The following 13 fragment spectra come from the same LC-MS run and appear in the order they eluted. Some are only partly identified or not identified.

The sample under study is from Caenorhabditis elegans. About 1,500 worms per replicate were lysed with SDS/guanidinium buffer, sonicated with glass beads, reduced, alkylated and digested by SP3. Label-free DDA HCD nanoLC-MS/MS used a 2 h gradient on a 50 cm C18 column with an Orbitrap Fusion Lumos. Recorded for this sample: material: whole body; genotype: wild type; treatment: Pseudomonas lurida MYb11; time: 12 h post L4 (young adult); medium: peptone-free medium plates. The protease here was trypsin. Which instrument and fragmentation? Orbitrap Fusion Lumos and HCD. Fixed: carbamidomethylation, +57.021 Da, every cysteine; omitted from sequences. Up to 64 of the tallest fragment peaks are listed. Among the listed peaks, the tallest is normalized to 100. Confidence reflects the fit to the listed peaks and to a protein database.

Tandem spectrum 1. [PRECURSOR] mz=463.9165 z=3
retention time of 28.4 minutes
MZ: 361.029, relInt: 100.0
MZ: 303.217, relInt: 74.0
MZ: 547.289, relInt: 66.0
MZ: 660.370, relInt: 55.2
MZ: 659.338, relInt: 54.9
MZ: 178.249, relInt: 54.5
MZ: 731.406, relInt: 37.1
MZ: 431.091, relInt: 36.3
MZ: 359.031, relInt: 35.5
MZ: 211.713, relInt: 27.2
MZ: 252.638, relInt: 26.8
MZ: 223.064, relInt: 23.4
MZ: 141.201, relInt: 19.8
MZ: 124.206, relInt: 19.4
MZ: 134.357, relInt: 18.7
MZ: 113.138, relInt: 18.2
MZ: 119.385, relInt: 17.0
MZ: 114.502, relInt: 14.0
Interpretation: KEATASAAIEDKR
P(correct): 0.90
Molecular formula: C57H100N18O22
Precursor mass error: +1.2 ppm
Share of listed intensity explained: 41%
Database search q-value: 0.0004
Protein match: U3 small nucleolar RNA-associated protein 15 homolog (CELE_Y23H5B.5, Q9N477)
Measured neutral mass: 1388.728 Da
Order not shown by the fragments: K1-A7, E10-D11, K12-R13
Fragment annotation:
- y2, 303.217
- y4, 547.289
- b7, 659.338
- y5, 660.370
- y6, 731.406

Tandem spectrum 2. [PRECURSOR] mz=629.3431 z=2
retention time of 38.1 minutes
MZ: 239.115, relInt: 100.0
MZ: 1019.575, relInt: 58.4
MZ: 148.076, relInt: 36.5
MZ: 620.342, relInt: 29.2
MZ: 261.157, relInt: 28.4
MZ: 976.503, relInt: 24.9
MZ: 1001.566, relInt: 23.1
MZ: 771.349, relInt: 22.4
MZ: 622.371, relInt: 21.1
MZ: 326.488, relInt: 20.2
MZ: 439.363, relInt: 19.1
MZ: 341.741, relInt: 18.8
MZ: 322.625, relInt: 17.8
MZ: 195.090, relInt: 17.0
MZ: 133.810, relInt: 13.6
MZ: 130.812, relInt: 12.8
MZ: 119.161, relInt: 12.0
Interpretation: THTATATITVNK
P(correct): 0.60
Measured neutral mass: 1256.672 Da
Fragment annotation:
- b2, 239.115
- y2, 261.157
- p-H2O(2+), 620.342
- y10-H2O, 1001.566
- y10, 1019.575

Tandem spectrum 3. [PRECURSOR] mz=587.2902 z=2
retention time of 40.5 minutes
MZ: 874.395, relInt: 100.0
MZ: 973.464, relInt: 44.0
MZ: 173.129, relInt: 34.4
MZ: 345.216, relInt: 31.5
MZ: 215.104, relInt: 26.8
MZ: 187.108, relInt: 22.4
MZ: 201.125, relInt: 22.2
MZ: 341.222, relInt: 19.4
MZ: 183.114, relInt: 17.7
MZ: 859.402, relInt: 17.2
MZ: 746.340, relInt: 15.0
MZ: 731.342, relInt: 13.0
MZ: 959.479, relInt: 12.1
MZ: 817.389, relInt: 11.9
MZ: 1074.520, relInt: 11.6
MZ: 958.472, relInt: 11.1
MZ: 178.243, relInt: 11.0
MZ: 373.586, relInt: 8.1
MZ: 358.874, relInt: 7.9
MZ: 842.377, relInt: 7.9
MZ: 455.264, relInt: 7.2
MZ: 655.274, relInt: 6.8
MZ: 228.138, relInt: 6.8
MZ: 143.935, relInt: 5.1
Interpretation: VTVGAGNDDPTK
P(correct): 0.90
Molecular formula: C48H80N14O20
Precursor mass error: -1.3 ppm
Share of listed intensity explained: 63%
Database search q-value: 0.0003
Protein match: Large ribosomal subunit protein uL3m (mrps-18C, P49404)
Measured neutral mass: 1172.566 Da
Order not shown by the fragments: G6-D9, P10-K12
Fragment annotation:
- a2, 173.129
- b2-H2O, 183.114
- b2, 201.125
- internal-VGA, 228.138
- y3, 345.216
- y7, 746.340
- y8, 817.389
- y9, 874.395
- y10, 973.464
- y11, 1074.520
Apparently also in the isolation window: DVVQEM(ox)NPPK [z=2] - b2 215.104, y3 341.222, y4 455.264, y6 731.342, y7 859.402, y8 958.472

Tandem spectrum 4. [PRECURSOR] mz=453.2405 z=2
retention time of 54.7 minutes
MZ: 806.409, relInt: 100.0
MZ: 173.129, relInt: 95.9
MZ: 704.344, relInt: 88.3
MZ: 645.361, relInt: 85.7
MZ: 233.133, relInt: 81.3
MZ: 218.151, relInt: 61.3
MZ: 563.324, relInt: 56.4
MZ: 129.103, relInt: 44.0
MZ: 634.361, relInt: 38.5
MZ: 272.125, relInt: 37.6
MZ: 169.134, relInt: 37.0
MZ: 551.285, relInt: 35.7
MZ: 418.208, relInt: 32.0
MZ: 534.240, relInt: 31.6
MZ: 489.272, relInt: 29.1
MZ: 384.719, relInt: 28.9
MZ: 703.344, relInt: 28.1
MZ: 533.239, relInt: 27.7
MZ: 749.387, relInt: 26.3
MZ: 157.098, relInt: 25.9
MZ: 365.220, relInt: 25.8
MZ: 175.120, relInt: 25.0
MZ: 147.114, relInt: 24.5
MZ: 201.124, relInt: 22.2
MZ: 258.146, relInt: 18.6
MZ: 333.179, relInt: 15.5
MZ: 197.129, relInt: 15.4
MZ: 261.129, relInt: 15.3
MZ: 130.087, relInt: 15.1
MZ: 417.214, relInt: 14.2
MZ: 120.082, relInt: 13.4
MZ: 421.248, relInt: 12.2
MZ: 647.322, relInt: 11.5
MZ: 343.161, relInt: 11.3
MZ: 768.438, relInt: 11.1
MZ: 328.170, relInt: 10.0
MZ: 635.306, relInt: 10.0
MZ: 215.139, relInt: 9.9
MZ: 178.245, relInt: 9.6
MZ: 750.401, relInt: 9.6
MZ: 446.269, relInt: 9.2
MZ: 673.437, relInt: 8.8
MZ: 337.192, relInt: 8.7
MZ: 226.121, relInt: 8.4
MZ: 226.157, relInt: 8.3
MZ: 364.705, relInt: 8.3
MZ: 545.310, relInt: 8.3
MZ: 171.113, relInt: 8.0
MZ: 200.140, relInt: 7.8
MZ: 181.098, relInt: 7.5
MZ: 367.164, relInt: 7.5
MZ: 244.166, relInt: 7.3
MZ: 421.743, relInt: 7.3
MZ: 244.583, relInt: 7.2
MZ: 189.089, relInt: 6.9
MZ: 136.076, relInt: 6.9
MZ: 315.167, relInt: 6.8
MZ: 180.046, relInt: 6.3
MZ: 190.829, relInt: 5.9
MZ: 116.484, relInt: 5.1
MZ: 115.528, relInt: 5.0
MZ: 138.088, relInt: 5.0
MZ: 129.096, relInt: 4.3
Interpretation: VGDAPTFAK
P(correct): 0.99
Molecular formula: C41H64N10O13
Precursor mass error: +1.1 ppm
Share of listed intensity explained: 37%
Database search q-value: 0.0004
Protein match: Muscle M-line assembly protein unc-89 (unc-89, O01761)
Measured neutral mass: 904.466 Da
Order not shown by the fragments: P5-T6
Fragment annotation:
- Imm-F, 120.082
- a2, 129.103
- y1-NH3, 130.087
- y1, 147.114
- b2, 157.098
- y2-H2O, 200.140
- y2-NH3, 201.124
- y2, 218.151
- b3, 272.125
- a4, 315.167
- b4, 343.161
- y3, 365.220
- internal-APTF, 417.214
- y5-H2O, 545.310
- y5, 563.324
- y6, 634.361
- y7, 749.387
- y8, 806.409

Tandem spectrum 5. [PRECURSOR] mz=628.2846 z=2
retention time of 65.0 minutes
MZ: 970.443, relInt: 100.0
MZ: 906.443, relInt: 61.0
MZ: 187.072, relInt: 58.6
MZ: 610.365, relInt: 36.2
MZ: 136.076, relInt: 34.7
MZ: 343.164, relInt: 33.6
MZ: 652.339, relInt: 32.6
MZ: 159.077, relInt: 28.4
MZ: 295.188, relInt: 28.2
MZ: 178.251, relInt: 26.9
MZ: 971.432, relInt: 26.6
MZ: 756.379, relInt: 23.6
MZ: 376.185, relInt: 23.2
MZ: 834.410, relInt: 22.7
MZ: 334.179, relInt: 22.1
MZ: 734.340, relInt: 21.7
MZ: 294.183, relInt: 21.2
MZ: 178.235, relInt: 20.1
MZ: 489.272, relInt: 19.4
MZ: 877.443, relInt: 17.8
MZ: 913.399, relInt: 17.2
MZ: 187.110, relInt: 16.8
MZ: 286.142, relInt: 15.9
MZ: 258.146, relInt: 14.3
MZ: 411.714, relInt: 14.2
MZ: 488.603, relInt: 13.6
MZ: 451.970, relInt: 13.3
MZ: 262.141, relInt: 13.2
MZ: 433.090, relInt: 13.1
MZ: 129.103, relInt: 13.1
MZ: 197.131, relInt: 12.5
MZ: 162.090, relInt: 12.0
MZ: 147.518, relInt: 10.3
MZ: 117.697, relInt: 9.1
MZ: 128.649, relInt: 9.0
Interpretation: DAVGNM(ox)YLNDK
P(correct): 0.99
Molecular formula: C52H82N14O20S
Precursor mass error: -0.3 ppm
Share of listed intensity explained: 52%
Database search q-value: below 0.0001
Protein match: Multifunctional fusion protein (alh-6, G5EC31)
Measured neutral mass: 1254.555 Da
Order not shown by the fragments: D1-A2, N5-M6, D10-K11
Fragment annotation:
- y1-H2O, 129.103
- Imm-Y, 136.076
- a2, 159.077
- b2, 187.072
- a3, 258.146
- y2, 262.141
- b3, 286.142
- b4, 343.164
- y3, 376.185
- y4, 489.272
- y5, 652.339
- y8-CH4SO, 906.443
- y8, 970.443

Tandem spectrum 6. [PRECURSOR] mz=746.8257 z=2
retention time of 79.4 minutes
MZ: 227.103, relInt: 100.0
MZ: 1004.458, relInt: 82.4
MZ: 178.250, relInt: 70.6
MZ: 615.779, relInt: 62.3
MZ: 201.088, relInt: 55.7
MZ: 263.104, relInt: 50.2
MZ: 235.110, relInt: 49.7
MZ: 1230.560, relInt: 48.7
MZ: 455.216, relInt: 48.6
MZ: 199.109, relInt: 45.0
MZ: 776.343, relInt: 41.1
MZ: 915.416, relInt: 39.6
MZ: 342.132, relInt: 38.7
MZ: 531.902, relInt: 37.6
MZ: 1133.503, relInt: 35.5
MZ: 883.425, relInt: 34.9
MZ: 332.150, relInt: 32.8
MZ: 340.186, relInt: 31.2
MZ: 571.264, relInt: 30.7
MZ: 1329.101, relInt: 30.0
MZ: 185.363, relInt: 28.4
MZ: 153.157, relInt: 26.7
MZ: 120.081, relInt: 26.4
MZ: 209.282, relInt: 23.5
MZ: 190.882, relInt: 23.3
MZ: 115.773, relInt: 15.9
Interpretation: FDPELDAKNDEEA
P(correct): 0.90
Molecular formula: C63H93N15O27
Precursor mass error: +0.2 ppm
Share of listed intensity explained: 64%
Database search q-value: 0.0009
Protein match: Cysteine and histidine-rich domain-containing protein 1 (chp-1, G5EEI8)
Measured neutral mass: 1491.637 Da
Order not shown by the fragments: F1-D2, L5-D6, A7-A13
Fragment annotation:
- Imm-F, 120.081
- internal-PE-CO, 199.109
- y2-H2O, 201.088
- internal-PE, 227.103
- a2, 235.110
- b2, 263.104
- internal-PEL, 340.186
- internal-DPE, 342.132
- internal-DPEL, 455.216
- y11(2+), 615.779
- y7, 776.343
- y9, 1004.458
- y10, 1133.503
- y11, 1230.560

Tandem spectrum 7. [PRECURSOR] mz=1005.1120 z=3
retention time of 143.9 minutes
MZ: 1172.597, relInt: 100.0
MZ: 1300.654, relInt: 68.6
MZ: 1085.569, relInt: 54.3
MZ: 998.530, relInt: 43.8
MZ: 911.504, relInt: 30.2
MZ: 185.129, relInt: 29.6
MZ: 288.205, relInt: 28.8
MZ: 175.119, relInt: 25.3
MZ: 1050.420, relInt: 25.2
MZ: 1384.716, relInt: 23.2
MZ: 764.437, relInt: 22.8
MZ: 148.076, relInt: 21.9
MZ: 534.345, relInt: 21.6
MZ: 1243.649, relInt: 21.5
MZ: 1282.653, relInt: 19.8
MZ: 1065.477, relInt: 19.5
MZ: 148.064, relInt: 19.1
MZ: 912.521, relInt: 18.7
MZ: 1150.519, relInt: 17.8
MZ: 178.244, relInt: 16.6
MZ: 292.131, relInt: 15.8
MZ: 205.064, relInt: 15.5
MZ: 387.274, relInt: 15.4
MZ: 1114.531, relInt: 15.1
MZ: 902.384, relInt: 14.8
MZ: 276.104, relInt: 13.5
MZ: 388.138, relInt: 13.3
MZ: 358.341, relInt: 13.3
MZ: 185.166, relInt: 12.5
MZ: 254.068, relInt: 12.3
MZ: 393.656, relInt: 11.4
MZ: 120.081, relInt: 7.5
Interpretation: IAACFDNEEVGSDSAM(ox)GASSSFTEFVLR
P(correct): 0.90
Molecular formula: C127H193N33O48S2
Precursor mass error: +0.8 ppm
Share of listed intensity explained: 69%
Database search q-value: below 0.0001
Protein match: Aspartyl aminopeptidase (dnpp-1, Q19087)
Measured neutral mass: 3012.314 Da
Order not shown by the fragments: I1-A2, A3-E9, V10-M16, T23-E24
Fragment annotation:
- Imm-F, 120.081
- y1, 175.119
- b2, 185.129
- internal-M(ox)G, 205.064
- internal-AM(ox)G, 276.104
- y2, 288.205
- y3, 387.274
- y4, 534.345
- y6, 764.437
- y7, 911.504
- y8, 998.530
- b9, 1050.420
- y9, 1085.569
- y10, 1172.597
- y11, 1243.649
- y12-H2O, 1282.653
- y12, 1300.654

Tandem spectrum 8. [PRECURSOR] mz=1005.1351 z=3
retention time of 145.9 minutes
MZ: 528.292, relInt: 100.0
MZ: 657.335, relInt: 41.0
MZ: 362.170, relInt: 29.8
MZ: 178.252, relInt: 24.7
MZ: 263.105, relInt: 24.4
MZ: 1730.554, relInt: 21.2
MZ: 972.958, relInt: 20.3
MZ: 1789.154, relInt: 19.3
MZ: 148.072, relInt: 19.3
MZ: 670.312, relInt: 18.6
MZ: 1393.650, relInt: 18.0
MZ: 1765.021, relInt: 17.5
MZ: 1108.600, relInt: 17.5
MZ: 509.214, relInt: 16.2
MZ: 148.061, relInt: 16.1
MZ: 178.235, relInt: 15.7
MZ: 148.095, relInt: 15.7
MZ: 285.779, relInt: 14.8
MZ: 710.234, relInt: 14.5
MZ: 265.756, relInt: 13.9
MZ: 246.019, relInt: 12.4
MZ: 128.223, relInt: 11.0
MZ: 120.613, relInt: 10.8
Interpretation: DFVM(ox)PGESAEVELSLNSQM(ox)FIEPQQR
P(correct): 0.60
Measured neutral mass: 3012.383 Da
Fragment annotation:
- b2, 263.105
- b3, 362.170
- b4, 509.214
- y4, 528.292
- y5, 657.335
- y11, 1393.650

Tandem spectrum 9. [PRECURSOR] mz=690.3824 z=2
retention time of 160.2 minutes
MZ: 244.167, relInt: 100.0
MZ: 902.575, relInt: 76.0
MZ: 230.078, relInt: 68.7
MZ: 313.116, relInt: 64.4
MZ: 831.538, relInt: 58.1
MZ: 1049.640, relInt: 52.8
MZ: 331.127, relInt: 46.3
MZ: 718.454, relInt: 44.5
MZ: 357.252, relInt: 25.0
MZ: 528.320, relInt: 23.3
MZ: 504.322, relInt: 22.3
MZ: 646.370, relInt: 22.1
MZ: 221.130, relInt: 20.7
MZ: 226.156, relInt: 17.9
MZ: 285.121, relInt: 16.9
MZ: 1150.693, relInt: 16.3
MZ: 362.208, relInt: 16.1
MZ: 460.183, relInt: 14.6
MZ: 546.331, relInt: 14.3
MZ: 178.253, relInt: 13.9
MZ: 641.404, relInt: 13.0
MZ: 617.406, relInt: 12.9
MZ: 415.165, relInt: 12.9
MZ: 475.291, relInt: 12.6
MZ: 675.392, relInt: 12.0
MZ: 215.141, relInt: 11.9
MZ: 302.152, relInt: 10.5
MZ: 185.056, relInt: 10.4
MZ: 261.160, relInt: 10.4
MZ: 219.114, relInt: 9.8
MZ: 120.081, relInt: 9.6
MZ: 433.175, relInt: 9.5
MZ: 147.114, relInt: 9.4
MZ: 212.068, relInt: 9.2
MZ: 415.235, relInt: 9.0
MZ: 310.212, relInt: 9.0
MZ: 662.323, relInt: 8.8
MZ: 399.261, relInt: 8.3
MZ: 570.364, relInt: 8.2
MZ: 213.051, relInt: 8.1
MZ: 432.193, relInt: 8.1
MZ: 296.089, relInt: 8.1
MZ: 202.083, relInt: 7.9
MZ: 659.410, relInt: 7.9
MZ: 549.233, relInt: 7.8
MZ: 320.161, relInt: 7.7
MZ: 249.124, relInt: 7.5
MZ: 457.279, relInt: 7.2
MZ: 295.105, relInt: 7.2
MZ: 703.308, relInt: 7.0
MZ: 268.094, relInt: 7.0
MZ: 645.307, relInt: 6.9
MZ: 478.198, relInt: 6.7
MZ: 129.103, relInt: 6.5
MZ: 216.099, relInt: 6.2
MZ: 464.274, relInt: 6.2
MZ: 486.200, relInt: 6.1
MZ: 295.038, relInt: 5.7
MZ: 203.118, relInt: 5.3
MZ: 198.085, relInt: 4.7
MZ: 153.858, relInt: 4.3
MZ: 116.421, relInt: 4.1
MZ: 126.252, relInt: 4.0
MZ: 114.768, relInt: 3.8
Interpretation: DNTFALTIFLPK
P(correct): 0.99
Molecular formula: C66H102N14O18
Precursor mass error: +0.4 ppm
Share of listed intensity explained: 75%
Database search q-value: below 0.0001
Protein match: Serpin domain-containing protein (srp-7, A9Z1L1)
Measured neutral mass: 1378.750 Da
Order not shown by the fragments: D1-N2
Fragment annotation:
- Imm-F, 120.081
- y1-H2O, 129.103
- y1, 147.114
- a2, 202.083
- b2-H2O, 212.068
- b2-NH3, 213.051
- internal-LT, 215.141
- internal-NT, 216.099
- internal-FA, 219.114
- internal-TF-CO, 221.130
- y2-H2O, 226.156
- b2, 230.078
- y2, 244.167
- internal-TF, 249.124
- internal-IF, 261.160
- internal-TFA-H2O, 302.152
- b3-H2O, 313.116
- internal-TFA, 320.161
- b3, 331.127
- y3, 357.252
- internal-TIF, 362.208
- internal-ALTI, 399.261
- b4-H2O, 460.183
- internal-LTIF, 475.291
- b4, 478.198
- y4, 504.322
- b5, 549.233
- y5, 617.406
- b6, 662.323
- y6, 718.454
- y7, 831.538
- y8, 902.575
- y9, 1049.640
- y10, 1150.693

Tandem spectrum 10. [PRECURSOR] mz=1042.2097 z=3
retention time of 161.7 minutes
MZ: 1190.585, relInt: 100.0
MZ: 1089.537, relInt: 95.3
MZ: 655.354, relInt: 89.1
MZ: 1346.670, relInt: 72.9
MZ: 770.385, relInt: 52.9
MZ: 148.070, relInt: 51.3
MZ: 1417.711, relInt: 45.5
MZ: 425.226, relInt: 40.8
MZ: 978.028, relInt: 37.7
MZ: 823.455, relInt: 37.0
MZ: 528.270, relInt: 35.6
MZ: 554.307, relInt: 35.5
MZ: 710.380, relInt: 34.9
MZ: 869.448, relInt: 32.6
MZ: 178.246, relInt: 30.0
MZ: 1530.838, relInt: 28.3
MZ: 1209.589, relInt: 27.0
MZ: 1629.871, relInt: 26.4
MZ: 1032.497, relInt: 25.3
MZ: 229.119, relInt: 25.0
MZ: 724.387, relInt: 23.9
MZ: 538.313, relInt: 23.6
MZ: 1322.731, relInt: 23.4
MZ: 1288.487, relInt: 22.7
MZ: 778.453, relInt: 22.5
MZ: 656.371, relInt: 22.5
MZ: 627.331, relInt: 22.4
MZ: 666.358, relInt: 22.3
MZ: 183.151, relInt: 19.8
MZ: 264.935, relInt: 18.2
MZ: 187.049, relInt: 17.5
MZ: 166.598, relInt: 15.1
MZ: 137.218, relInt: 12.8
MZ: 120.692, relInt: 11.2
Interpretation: EVVEAVTIVETPPMVIAGVTGYVDTPQGPR
P(correct): 0.90
Molecular formula: C139H226N34O45S
Precursor mass error: -2.9 ppm
Share of listed intensity explained: 64%
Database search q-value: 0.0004
Protein match: Large ribosomal subunit protein uL3 (rpl-3, P50880)
Measured neutral mass: 3123.607 Da
Order not shown by the fragments: E1-V2, V3-A5, T7-M14, V15-I16, G18-V19, P26-R30
Fragment annotation:
- b2, 229.119
- internal-PPMV, 425.226
- b5, 528.270
- y5, 554.307
- b6, 627.331
- y6, 655.354
- b7-H2O, 710.380
- y7, 770.385
- b8-H2O, 823.455
- y8, 869.448
- y9, 1032.497
- y10, 1089.537
- y11, 1190.585
- y13, 1346.670
- y14, 1417.711
- y16, 1629.871

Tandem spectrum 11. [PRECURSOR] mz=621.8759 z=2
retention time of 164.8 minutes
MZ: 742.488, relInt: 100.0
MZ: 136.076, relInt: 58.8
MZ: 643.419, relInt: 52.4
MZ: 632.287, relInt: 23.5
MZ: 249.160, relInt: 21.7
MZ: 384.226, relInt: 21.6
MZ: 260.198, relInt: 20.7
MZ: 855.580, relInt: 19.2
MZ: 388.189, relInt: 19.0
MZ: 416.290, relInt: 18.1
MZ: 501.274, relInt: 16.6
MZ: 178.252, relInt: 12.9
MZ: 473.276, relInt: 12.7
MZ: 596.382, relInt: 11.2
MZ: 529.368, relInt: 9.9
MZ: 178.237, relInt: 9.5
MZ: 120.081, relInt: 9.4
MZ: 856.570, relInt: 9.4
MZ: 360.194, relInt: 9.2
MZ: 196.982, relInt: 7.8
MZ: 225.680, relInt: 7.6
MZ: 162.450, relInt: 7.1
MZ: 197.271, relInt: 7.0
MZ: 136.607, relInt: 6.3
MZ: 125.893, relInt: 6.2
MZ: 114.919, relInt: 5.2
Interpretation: (pyro)-QLYIVNLGVLK
P(correct): 0.99
Molecular formula: C60H99N13O15
Precursor mass error: -0.9 ppm
Share of listed intensity explained: 69%
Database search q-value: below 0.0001
Protein match: FHA domain-containing protein (edc-4, A0A8S4QCB9)
Measured neutral mass: 1241.737 Da
Order not shown by the fragments: Q1-Y3, N6-L7, G8-V9, L10-K11
Fragment annotation:
- Imm-Y, 136.076
- y2, 260.198
- a3, 360.194
- internal-VNLG, 384.226
- b3, 388.189
- y4, 416.290
- a4, 473.276
- b4, 501.274
- y6, 643.419
- y7, 742.488
- y8, 855.580

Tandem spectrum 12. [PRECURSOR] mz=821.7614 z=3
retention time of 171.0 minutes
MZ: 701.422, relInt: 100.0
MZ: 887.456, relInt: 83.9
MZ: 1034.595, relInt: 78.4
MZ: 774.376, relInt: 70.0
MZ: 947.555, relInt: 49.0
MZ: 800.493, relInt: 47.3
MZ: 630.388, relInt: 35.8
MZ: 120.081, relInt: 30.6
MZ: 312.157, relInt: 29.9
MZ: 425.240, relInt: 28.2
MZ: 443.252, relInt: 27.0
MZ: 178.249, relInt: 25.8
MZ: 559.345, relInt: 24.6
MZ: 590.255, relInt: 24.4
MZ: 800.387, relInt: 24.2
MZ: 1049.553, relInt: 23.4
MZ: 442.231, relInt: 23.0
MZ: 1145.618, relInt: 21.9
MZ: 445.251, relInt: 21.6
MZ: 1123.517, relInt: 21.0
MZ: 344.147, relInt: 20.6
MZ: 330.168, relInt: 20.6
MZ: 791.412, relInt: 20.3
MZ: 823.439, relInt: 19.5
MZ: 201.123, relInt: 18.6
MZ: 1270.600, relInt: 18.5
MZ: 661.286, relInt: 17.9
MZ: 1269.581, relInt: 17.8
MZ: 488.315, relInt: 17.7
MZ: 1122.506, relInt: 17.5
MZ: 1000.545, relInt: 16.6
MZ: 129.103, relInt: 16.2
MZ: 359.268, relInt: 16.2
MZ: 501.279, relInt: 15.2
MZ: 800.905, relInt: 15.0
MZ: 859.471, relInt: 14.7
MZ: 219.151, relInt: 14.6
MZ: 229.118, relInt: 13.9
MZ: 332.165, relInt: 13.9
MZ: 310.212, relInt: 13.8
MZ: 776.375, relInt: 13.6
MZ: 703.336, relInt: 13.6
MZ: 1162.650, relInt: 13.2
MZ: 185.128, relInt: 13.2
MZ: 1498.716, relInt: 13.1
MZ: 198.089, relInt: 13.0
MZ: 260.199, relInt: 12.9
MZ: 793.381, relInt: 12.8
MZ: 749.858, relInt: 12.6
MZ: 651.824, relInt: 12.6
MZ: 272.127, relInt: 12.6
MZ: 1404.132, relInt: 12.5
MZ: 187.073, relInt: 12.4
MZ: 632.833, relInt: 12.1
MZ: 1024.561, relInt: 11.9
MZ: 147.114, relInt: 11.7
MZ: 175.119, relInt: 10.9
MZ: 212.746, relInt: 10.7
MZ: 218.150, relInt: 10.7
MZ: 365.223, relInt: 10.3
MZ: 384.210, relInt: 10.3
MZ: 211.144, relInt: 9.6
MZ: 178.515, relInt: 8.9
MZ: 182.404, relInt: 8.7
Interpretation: IAIM(ox)VDDIIDDAQSFVAAAEVLK
P(correct): 0.99
Molecular formula: C109H179N25O37S
Precursor mass error: +0.4 ppm
Share of listed intensity explained: 54%
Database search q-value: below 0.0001
Protein match: Ribose-phosphate pyrophosphokinase N-terminal domain-containing protein (CELE_W04G3.5, Q23166)
Measured neutral mass: 2462.262 Da
Order not shown by the fragments: I1-A2, I3-M4, V5-D7, D10-A12
Fragment annotation:
- Imm-F, 120.081
- y1-H2O, 129.103
- y1, 147.114
- b2, 185.128
- internal-DA, 187.073
- internal-DI, 229.118
- y2, 260.199
- internal-AAE, 272.127
- internal-AIM(ox), 332.165
- internal-DDI, 344.147
- y3, 359.268
- b4, 445.251
- y4, 488.315
- y5, 559.345
- y6, 630.388
- y7, 701.422
- b7, 774.376
- y8, 800.493
- b8, 887.456
- y9, 947.555
- b9, 1000.545
- y10, 1034.595
- y11-NH3, 1145.618
- y11, 1162.650
- b14-H2O, 1498.716
Apparently also in the isolation window: LSEIIPLVDVLFGNEDEAAAFAK [z=3] - b2 201.123, y2 218.150, b3 330.168, y3 365.223, b4 443.252, y11 1122.506, y12 1269.581

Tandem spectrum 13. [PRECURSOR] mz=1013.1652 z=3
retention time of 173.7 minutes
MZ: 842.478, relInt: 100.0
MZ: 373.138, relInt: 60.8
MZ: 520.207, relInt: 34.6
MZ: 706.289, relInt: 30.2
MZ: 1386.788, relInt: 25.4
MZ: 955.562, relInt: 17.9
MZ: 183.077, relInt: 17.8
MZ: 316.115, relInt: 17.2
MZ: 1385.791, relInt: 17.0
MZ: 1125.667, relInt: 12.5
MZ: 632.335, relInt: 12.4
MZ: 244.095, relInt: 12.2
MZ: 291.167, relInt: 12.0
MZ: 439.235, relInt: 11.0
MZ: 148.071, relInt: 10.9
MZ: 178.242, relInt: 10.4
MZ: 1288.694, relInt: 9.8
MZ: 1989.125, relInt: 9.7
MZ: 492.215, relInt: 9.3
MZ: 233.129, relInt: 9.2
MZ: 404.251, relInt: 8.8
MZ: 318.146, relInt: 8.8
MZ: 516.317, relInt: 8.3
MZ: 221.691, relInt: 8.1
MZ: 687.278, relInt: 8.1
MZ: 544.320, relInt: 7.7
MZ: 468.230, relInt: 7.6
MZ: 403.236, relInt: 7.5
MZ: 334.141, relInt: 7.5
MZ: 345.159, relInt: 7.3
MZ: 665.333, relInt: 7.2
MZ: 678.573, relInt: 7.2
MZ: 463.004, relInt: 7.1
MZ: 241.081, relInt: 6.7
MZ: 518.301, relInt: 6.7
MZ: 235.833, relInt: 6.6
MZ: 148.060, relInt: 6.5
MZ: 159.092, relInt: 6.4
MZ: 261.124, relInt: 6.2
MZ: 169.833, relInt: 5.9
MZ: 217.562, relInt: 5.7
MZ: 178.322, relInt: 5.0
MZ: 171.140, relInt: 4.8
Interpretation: (ac)-SADGFWLFEGLEEEPYGLLPLNNLSGK
P(correct): 0.90
Molecular formula: C141H205N31O44
Precursor mass error: -0.6 ppm
Share of listed intensity explained: 73%
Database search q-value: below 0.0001
Protein match: START domain-containing protein (C29F5.1, Q18310)
Measured neutral mass: 3036.474 Da
Order not shown by the fragments: S1-D3, L7-E14, P15-Y16, G17-L18, P20-L21, S25-K27
Fragment annotation:
- Imm-W, 159.092
- b2-H2O, 183.077
- internal-PY-CO, 233.129
- internal-ADG, 244.095
- internal-PY, 261.124
- y3, 291.167
- b3, 316.115
- internal-PYG, 318.146
- internal-FEG, 334.141
- b4, 373.138
- y4, 404.251
- internal-PLNN, 439.235
- y5, 518.301
- b5, 520.207
- internal-PYGLL, 544.320
- y6, 632.335
- b6, 706.289
- y8, 842.478
- y9, 955.562
- y11, 1125.667
- y13, 1385.791
- y13 isotope, 1386.788